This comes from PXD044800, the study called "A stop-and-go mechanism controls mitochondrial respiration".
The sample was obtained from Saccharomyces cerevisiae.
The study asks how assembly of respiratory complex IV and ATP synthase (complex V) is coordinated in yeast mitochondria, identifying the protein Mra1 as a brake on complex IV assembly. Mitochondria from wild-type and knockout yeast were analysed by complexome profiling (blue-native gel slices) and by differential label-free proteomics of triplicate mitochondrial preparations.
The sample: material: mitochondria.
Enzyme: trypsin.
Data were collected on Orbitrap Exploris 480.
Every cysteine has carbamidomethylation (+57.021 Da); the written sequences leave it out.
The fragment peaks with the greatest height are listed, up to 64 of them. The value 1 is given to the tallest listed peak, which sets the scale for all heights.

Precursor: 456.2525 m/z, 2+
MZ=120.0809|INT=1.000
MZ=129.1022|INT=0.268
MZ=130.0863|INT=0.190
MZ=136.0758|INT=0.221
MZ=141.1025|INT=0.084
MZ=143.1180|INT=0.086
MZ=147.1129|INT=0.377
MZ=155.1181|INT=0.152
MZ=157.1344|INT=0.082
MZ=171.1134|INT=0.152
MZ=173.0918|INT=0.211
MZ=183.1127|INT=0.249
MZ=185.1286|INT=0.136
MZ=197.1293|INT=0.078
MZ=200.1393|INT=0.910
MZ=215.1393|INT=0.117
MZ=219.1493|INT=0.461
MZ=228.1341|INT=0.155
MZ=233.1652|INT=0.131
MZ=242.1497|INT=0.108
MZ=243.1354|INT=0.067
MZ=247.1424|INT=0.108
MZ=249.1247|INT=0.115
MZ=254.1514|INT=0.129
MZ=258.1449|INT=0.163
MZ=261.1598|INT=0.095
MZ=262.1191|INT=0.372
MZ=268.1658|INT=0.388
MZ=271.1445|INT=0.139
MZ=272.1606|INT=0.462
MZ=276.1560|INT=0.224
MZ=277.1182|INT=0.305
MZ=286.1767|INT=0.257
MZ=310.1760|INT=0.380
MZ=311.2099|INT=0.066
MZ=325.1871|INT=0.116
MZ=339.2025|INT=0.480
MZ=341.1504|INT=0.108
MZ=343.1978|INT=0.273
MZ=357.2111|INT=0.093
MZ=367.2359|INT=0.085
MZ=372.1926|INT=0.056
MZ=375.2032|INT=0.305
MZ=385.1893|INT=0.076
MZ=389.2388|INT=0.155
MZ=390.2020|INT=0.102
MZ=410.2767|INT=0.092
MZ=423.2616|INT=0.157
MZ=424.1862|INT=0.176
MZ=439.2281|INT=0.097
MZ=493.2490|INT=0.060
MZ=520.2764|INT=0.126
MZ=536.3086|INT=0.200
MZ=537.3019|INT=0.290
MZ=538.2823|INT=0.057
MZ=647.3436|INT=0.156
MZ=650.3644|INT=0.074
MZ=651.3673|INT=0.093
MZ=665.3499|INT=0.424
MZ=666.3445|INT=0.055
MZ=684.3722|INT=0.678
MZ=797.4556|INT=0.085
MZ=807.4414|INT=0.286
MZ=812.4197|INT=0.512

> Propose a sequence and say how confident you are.
NLFNLYK (0.99)

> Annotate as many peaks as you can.
imm(F) 120.08, y_1-H2O 129.10, y_1-NH3 130.09, imm(Y) 136.08, y_1 147.11, a_2 200.14, b_2 228.13, y_2 310.18, b_3 375.20, y_3 423.26, y_4-NH3 520.28, y_4 537.30, y_5 684.37, y_6 797.46